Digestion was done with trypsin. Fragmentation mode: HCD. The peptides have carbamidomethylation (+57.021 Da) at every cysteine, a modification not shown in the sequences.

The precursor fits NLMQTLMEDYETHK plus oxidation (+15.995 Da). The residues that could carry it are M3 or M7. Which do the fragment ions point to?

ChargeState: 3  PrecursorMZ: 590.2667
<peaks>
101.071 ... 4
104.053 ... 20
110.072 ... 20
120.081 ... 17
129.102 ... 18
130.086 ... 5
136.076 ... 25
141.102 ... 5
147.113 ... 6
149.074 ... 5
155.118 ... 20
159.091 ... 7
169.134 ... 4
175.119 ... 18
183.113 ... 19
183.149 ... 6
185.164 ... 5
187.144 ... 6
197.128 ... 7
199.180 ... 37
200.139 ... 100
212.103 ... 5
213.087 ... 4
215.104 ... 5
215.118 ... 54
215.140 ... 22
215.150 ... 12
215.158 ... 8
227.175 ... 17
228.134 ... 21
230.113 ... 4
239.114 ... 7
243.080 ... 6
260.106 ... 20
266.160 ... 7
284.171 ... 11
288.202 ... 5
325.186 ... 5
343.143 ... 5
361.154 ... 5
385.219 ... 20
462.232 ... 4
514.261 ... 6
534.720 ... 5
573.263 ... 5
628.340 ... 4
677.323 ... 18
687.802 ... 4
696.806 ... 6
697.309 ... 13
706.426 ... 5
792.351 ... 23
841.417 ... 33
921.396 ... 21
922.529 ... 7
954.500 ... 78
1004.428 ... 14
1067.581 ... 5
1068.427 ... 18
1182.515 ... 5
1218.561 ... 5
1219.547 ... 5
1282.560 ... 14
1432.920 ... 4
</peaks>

The modified residue is M7: NLMQTLM[Oxidation]EDYETHK. Placement on M7 fits y8²⁺ at 534.720, y8 at 1068.427 and y10 at 1282.560; placement on M3 does not.

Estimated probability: 0.99
Identified fragments:
* 101.071 = imm. Q
* 104.053 = imm. M
* 110.072 = imm. H
* 129.102 = y1-H2O
* 130.086 = y1-NH3
* 136.076 = imm. Y
* 147.113 = y1
* 200.139 = a2
* 228.134 = b2
* 266.160 = y2-H2O
* 284.171 = y2
* 343.143 = internal MQT-H2O
* 361.154 = internal MQT
* 385.219 = y3
* 514.261 = y4
* 534.720 = y8²⁺
* 677.323 = y5
* 696.806 = y11-H2O²⁺
* 792.351 = y6
* 921.396 = y7
* 1004.428 = y8-CH4SO
* 1068.427 = y8
* 1218.561 = y10-CH4SO
* 1282.560 = y10